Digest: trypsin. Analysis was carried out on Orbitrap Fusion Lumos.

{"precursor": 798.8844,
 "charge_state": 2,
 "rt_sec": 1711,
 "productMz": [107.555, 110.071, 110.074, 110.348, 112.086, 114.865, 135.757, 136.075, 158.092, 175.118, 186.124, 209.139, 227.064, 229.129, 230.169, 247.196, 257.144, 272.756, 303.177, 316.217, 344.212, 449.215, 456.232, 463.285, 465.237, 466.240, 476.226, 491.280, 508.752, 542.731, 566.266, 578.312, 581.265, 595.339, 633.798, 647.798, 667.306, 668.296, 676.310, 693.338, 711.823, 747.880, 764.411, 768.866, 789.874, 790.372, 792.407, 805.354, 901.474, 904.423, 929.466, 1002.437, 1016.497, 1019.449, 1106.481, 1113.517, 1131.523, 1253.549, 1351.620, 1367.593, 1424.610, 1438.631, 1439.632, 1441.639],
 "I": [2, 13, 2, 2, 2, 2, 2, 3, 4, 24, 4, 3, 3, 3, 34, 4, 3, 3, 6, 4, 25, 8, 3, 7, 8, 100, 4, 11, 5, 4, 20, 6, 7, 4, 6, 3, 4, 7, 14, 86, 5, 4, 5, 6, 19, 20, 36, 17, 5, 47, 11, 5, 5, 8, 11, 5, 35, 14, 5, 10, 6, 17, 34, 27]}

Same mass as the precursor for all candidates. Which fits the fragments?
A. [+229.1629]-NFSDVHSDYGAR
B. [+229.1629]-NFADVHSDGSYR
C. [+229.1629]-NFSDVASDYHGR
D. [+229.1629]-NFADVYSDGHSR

It's A: [+229.1629]-NFSDVHSDYGAR. Per candidate, the matched b and y ions number 24 for A, 6 for B, 12 for C and 7 for D.

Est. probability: 0.99
Matched peaks: y4 466.240; b4 693.338; y8 904.423; b5 792.407; b8 1131.523; cleaved tag 230.169; b1 344.212; y1 175.118; precursor-NH3²⁺ 790.372; b8²⁺ 566.266; precursor-H2O²⁺ 789.874; y7 805.354; b10²⁺ 676.310; y11 1253.549; Imm-H 110.071; b2 491.280; b6 929.466; y10 1106.481; b6²⁺ 465.237; y9 1019.449; y4-NH3 449.215; a2 463.285; y5 581.265; y6 668.296; y3 303.177; b3 578.312; b7²⁺ 508.752; a5 764.411; b11²⁺ 711.823; a6 901.474; b8-H2O 1113.517; b7 1016.497; y1-NH3 158.092; b10-H2O²⁺ 667.306; a1 316.217; b9²⁺ 647.798; b6-H2O²⁺ 456.232; y2-NH3 229.129; Imm-Y 136.075; Imm-R-NH3 112.086